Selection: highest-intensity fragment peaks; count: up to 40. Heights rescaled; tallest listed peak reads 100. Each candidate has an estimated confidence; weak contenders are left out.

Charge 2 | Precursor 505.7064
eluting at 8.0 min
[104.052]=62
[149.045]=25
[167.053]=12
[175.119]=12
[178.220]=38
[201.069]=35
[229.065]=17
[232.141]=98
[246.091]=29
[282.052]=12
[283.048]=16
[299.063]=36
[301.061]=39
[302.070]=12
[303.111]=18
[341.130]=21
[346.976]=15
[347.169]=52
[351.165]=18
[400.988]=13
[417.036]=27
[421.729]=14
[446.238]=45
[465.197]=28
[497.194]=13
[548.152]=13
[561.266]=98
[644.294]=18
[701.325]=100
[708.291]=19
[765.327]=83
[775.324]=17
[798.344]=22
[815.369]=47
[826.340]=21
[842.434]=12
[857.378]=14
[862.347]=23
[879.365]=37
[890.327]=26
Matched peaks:
| m/z | ion |
|---|---|
| 104.052 | imm(M) |
| 175.119 | y1 |
| 229.065 | b2-NH3 |
| 232.141 | y2 |
| 246.091 | b2 |
| 303.111 | b3 |
| 347.169 | y3 |
| 446.238 | y4 |
| 497.194 | precursor-NH3++ |
| 548.152 | b5-NH3 |
| 561.266 | y5 |
| 701.325 | y7-CH4SO |
| 708.291 | y6 |
| 765.327 | y7 |
| 815.369 | y8-CH4SO |
| 862.347 | y8-NH3 |
| 879.365 | y8 |
Peptide candidates:
1. MNGM[Oxidation]DVDGR (99%)
Modifications: oxidation on M4 | Theoretical neutral mass: 1009.3957 Da | Share of listed intensity explained: 61% | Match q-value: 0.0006 | Measured neutral mass: 1009.398 Da | Order not fixed by the main ion series: none

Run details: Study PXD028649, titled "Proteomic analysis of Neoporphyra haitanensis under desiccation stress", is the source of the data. Biological source: Pyropia haitanensis. Sample details: material: thalli; treatment: hydrated (control). Cleaved with trypsin. Mass spectrometer Orbitrap Fusion Lumos, fragmentation HCD.